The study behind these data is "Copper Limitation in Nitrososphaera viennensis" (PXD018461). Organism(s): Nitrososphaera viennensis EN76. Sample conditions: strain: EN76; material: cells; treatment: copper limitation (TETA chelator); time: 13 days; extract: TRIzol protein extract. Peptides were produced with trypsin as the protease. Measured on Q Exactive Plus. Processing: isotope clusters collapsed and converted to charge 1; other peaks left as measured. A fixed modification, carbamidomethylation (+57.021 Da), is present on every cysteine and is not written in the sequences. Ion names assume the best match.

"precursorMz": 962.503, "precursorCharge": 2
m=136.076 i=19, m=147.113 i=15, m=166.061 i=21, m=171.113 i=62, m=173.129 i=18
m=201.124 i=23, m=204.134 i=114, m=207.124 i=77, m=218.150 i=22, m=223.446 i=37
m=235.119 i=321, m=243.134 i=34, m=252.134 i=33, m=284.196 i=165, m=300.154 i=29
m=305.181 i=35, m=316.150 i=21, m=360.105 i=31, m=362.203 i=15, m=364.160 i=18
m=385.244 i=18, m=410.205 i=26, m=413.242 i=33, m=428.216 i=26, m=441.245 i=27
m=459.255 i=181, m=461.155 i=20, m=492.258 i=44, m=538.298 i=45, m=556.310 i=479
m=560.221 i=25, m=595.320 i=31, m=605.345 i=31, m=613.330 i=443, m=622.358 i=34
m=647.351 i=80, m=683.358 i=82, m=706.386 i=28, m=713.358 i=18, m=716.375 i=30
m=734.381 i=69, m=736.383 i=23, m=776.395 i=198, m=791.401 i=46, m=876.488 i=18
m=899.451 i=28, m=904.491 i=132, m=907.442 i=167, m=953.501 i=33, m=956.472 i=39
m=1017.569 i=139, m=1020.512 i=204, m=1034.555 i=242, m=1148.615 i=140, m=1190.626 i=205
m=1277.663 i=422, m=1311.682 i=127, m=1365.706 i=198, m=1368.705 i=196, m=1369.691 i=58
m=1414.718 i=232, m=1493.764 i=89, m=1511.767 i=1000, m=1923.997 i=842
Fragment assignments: [(136.076, "immonium Y"), (147.113, "y1"), (171.113, "b2"), (204.134, "y2"), (207.124, "internal PH-28"), (235.119, "internal PH"), (243.134, "internal IE"), (252.134, "internal GPP"), (284.196, "b3"), (300.154, "internal GIE"), (305.181, "y3"), (362.203, "y4"), (364.160, "internal EPH"), (385.244, "a4"), (410.205, "internal PPGTG"), (413.242, "b4"), (441.245, "y5-18"), (459.255, "y5"), (492.258, "internal PHSGI"), (538.298, "y6-18"), (556.310, "y6"), (595.320, "y7-18"), (605.345, "internal PHSGIL"), (613.330, "y7"), (647.351, "b6"), (706.386, "a7"), (716.375, "b7-18"), (734.381, "b7"), (776.395, "y8"), (791.401, "b8"), (904.491, "b9"), (907.442, "y9"), (953.501, "precursor-18^2"), (1017.569, "b10"), (1020.512, "y10"), (1148.615, "b11"), (1190.626, "y12"), (1277.663, "y13"), (1311.682, "b12"), (1368.705, "b13"), (1414.718, "y14"), (1493.764, "y15-18"), (1511.767, "y15"), (1923.997, "precursor")]
First choice: LGIEPHSGILMYGPPGTGK (confidence 99%)
Modified residues: none | Elemental formula: C87H138N22O25S | Matched intensity: 87% | Bond coverage: 17 of 18 | Protein's organism: Nitrososphaera viennensis | Measured neutral mass: 1922.991 Da | Order not shown by the fragments: L1-G2